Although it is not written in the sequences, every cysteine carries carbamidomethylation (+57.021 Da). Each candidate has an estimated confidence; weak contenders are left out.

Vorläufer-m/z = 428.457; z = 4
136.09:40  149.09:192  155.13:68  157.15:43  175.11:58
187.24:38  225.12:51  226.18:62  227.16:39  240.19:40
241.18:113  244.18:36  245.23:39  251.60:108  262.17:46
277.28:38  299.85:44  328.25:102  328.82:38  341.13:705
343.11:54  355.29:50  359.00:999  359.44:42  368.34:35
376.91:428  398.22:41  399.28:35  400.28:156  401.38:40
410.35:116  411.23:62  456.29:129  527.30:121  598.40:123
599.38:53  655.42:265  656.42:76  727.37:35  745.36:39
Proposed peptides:
  EKDQDELTPGAAGHSR - very high
Modifications: none; Molecular formula: C69H111N23O28; Species: Mus musculus; Neutral mass: 1709.799 Da; Residues the ladder does not order: E1-D3, Q4-E6, L7-T8, G13-H14
Assigned peaks:
157.15	y1-18
175.11	y1
187.24	b3^2
240.19	b2-18
241.18	b2-17
244.18	y2-18
251.60	y8^3 or b4^2
262.17	y2
328.25	y7^2
355.29	b3-18
376.91	y8^2
456.29	y4
527.30	y5
598.40	y6
599.38	y6 isotope
655.42	y7
656.42	y7 isotope
745.36	b6

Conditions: Source species: Mus musculus. Proteins were digested with trypsin. Mass spectrometer LTQ Orbitrap, fragmentation HCD. Low-resolution MS/MS; allow 0.5 m/z on fragment masses.